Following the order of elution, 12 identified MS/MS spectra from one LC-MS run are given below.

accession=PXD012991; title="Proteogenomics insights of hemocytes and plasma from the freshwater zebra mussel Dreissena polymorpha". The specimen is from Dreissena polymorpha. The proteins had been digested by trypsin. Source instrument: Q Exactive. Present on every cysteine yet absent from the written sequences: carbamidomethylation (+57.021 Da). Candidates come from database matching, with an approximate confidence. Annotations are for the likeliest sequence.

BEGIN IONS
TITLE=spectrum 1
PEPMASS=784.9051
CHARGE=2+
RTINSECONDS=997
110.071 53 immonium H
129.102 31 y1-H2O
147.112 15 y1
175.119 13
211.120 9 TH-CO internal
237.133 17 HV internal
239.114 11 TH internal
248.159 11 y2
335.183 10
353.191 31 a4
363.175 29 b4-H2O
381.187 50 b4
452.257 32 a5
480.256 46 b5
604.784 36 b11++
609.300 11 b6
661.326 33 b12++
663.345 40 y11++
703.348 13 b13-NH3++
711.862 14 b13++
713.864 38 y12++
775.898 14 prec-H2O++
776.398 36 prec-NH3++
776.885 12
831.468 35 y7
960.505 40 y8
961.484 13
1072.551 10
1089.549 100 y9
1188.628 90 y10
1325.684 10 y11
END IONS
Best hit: AATHVEEGREQLTK 99%
Error: +0.1 ppm; Stretches of unproven order: G8-Q11

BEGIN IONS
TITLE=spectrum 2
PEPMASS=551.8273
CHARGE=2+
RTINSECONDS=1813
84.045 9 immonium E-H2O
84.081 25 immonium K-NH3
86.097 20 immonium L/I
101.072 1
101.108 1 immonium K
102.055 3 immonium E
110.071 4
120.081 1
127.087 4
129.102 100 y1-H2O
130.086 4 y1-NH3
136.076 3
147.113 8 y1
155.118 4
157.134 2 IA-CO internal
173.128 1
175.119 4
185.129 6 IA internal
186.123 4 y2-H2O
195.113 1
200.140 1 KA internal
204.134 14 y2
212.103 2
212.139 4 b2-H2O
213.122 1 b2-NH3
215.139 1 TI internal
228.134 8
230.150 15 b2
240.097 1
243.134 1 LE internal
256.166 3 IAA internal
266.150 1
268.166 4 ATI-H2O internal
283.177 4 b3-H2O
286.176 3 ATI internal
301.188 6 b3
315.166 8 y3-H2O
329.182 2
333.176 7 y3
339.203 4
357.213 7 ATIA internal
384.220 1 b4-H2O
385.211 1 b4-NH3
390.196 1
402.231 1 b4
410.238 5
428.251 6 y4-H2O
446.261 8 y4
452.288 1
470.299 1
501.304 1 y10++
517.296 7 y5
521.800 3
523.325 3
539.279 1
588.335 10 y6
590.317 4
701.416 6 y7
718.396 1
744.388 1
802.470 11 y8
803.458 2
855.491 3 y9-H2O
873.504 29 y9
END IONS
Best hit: TKATIAALEGK 99%
Error: +0.6 ppm; Stretches of unproven order: none

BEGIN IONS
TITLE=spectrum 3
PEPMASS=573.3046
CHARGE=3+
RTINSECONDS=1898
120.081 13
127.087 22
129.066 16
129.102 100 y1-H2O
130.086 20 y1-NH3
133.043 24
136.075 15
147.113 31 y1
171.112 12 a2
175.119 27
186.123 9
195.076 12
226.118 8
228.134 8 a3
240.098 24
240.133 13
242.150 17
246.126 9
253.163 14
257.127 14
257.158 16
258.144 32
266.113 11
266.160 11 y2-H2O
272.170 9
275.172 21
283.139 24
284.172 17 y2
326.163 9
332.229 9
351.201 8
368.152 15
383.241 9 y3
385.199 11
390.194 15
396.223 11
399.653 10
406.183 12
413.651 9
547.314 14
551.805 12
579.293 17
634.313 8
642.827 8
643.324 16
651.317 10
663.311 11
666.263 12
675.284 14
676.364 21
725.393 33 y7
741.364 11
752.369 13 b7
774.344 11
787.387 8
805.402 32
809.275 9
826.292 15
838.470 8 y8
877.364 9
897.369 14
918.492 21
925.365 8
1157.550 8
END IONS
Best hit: TPGRDPQQLGGLDVHK 90%
Error: +0.7 ppm; Stretches of unproven order: T1-Q7, G10-D13

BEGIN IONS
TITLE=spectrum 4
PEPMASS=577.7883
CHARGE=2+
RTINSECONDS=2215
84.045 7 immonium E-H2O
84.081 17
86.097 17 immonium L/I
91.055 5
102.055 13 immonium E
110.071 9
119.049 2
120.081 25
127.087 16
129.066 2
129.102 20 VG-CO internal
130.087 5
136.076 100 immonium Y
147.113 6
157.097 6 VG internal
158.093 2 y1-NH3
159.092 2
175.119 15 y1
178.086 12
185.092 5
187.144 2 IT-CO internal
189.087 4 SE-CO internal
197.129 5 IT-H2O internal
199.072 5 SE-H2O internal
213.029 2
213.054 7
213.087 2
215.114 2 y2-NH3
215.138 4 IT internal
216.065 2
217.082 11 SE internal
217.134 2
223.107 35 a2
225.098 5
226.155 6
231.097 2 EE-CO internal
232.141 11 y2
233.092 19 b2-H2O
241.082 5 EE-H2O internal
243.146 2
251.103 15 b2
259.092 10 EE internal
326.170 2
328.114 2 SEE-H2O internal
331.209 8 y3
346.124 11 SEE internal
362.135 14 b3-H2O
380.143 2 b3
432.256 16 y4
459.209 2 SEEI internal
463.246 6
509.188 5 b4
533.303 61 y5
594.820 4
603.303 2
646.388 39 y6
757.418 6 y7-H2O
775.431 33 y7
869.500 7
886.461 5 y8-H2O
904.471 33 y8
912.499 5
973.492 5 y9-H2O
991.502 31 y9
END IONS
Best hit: YSEEITTVGR 99%
Error: +0.5 ppm; Stretches of unproven order: none

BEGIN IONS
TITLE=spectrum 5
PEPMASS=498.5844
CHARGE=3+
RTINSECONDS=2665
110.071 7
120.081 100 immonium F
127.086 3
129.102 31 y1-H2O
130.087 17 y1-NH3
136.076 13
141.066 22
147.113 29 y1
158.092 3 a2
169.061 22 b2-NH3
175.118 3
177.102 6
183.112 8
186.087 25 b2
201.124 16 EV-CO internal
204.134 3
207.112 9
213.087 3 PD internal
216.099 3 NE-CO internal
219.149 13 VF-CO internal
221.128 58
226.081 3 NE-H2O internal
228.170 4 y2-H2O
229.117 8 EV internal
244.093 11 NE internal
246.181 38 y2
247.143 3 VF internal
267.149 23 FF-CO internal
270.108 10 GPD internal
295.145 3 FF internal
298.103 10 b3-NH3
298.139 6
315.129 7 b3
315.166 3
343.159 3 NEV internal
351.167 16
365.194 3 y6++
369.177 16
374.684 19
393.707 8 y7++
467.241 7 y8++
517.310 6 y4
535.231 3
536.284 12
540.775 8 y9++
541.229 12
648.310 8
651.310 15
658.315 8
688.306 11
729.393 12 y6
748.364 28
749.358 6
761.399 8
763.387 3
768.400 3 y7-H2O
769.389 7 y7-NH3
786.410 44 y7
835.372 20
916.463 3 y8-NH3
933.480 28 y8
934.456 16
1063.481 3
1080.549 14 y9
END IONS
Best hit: ANEVFFGPDRDVK 99%
Error: +0.2 ppm; Stretches of unproven order: A1-N2, P8-D9, R10-D11

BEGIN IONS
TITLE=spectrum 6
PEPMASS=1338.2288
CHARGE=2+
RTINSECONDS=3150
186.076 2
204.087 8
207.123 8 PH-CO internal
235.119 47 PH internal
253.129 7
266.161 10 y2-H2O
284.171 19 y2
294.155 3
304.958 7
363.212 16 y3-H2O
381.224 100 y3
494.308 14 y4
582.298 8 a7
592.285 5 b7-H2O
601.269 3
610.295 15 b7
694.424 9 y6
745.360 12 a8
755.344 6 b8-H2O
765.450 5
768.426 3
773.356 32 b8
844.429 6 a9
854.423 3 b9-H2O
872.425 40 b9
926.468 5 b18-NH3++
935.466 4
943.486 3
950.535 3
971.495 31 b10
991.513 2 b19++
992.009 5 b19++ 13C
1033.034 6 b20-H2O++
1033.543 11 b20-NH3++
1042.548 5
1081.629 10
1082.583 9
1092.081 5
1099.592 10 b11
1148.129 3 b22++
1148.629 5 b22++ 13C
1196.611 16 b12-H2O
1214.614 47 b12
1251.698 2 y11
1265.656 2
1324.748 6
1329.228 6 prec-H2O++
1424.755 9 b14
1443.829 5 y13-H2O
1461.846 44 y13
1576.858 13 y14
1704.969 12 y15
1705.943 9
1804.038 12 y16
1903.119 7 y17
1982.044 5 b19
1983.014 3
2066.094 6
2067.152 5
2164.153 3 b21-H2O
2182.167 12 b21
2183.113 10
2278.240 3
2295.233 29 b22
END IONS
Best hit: VTAGGSHYVVKDPLTNTQITVIPHK 90%
Error: -0.4 ppm; Stretches of unproven order: V1-H7, P13-L14, T15-I19, T20-V21, H24-K25

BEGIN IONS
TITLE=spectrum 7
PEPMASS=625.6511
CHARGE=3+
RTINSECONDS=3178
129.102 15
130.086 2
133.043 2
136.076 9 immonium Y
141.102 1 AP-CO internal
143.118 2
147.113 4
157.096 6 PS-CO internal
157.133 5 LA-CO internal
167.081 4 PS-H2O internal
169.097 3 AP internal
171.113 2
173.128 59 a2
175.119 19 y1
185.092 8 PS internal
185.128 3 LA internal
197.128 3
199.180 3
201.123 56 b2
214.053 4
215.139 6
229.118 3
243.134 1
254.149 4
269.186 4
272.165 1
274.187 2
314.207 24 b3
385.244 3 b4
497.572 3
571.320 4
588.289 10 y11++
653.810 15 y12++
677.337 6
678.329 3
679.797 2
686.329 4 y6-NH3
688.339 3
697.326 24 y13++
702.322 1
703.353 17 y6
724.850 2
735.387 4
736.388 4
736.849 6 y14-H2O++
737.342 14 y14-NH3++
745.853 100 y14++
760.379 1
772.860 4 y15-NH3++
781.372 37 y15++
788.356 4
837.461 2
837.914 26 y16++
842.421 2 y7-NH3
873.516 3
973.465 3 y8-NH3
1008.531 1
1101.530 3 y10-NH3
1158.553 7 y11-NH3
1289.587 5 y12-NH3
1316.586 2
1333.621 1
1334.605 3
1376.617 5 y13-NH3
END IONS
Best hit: SLLAPSMGGAMRPGPYNR 90%
Error: +1.3 ppm; Stretches of unproven order: S1-L2, G8-R12, P13-N17

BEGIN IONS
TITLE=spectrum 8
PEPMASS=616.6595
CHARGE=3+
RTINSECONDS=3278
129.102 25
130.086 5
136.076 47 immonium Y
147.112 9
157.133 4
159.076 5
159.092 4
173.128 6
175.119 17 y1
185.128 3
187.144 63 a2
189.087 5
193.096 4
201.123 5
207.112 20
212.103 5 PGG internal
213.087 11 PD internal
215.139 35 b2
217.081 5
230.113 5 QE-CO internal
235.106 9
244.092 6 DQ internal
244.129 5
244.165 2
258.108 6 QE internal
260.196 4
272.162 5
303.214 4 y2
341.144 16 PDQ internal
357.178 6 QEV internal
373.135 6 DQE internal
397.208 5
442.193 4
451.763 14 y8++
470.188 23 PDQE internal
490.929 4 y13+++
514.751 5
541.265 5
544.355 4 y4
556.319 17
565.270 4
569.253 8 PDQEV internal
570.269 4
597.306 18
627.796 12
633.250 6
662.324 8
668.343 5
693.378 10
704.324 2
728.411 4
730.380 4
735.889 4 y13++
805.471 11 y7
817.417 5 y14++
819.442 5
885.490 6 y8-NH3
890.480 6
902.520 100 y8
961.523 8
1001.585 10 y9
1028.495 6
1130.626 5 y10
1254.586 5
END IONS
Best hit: TLYPDQEVPGGFIQKR 99%
Error: -0.6 ppm; Stretches of unproven order: T1-L2, P4-Q6, G10-F12, I13-Q14

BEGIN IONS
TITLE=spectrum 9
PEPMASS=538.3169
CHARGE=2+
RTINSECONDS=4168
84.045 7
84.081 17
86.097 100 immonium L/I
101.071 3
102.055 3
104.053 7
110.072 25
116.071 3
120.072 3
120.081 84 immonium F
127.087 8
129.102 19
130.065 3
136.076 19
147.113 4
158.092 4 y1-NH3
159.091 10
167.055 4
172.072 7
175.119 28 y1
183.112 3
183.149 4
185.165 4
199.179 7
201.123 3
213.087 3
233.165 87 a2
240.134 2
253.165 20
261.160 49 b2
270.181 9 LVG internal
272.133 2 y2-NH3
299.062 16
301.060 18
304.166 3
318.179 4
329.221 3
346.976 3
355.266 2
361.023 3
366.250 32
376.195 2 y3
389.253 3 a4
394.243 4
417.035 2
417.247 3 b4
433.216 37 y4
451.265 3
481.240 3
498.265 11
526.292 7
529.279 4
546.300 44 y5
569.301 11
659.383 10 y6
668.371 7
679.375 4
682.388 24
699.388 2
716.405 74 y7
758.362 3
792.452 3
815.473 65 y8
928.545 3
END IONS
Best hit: FLVGILGSNR 99%
Error: +0.6 ppm; Stretches of unproven order: F1-L2, S8-N9

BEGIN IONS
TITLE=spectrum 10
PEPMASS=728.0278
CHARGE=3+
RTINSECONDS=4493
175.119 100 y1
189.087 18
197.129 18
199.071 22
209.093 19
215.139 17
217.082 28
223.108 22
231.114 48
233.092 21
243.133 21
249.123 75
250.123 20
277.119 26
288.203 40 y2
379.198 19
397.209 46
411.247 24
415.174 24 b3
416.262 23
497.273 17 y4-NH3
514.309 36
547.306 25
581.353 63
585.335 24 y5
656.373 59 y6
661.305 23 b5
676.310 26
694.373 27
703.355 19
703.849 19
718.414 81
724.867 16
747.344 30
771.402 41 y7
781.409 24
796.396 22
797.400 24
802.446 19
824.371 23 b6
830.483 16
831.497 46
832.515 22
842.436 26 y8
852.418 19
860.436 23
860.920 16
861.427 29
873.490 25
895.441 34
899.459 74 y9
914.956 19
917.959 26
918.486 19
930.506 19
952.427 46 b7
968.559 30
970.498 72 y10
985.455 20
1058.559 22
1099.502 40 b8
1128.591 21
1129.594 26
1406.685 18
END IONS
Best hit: NYHVFYQFIAGADAAPEIR 99%
Error: -1.3 ppm; Stretches of unproven order: N1-H3, V4-F5, A15-E17

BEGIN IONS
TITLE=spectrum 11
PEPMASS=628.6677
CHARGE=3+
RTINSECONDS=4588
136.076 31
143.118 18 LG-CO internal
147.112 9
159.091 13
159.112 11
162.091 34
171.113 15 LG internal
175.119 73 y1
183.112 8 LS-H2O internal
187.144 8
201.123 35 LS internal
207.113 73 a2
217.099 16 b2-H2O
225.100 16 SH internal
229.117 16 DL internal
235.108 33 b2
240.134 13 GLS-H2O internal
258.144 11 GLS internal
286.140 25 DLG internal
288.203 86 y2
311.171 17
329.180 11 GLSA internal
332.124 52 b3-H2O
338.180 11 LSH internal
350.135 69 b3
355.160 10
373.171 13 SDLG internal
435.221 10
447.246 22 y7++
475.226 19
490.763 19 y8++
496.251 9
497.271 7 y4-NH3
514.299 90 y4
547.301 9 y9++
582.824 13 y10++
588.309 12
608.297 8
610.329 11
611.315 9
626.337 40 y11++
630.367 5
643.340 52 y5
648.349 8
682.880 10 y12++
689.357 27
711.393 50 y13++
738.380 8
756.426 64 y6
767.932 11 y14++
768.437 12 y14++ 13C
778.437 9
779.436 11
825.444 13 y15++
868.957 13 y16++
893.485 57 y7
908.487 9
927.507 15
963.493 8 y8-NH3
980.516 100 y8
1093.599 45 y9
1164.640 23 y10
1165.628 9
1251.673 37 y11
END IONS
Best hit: FSDLGLSALSHIEPEIR 99%
Error: +1.3 ppm; Stretches of unproven order: P14-E15

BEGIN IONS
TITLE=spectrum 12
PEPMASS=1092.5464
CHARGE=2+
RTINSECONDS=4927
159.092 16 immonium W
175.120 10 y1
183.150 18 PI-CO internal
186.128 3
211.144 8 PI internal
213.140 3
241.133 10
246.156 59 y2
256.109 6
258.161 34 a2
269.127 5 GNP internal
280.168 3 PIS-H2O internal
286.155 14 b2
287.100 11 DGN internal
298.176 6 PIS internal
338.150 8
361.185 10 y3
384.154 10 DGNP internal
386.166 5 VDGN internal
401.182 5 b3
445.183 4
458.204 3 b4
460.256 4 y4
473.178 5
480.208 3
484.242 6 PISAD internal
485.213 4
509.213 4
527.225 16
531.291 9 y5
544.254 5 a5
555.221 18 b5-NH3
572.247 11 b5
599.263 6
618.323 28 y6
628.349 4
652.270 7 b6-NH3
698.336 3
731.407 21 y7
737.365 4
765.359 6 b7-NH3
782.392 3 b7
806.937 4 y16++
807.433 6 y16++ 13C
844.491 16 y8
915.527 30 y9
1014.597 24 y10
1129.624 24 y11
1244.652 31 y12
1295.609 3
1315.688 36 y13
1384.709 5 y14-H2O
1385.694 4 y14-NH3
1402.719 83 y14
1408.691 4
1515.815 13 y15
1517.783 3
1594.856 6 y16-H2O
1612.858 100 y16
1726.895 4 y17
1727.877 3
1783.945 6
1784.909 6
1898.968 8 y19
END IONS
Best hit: WVDGNPISADDVALLSAVDAR 99%
Error: -3.5 ppm; Stretches of unproven order: W1-V2